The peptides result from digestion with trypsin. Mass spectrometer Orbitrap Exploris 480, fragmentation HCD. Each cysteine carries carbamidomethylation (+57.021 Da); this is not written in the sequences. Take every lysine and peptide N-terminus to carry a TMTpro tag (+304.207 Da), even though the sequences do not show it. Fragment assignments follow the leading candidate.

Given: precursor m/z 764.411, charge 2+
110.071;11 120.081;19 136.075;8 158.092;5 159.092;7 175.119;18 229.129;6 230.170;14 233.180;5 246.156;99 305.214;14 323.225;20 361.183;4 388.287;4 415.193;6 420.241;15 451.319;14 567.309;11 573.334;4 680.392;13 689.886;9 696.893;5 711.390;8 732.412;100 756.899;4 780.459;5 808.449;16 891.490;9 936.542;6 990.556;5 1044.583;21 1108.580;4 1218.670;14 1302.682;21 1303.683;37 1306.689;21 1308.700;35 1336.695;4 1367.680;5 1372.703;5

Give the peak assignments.
120.081 is F immonium | 158.092 is y1-NH3 | 175.119 is y1 | 229.129 is y2-NH3 | 246.156 is y2 | 305.214 is intact tag | 361.183 is y3 | 420.241 is b1 | 567.309 is b2 | 573.334 is y5 | 680.392 is b3 | 732.412 is p-CH4SO++ | 780.459 is a4 | 808.449 is b4 | 891.490 is b5-CH4SO | 990.556 is b6-CH4SO | 1044.583 is y9-CH4SO | 1108.580 is y9 | 1218.670 is b8-CH4SO

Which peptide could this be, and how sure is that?
DFLQM[+15.9949]VLDAR
Confidence in the match: 99%

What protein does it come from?
Thromboxane-A synthase (TBXAS1, P24557), residues 277 to 286.

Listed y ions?
y1, y2, y3, y5 and y9.

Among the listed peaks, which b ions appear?
b1, b2, b3 and b4.

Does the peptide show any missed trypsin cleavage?
Count: 0.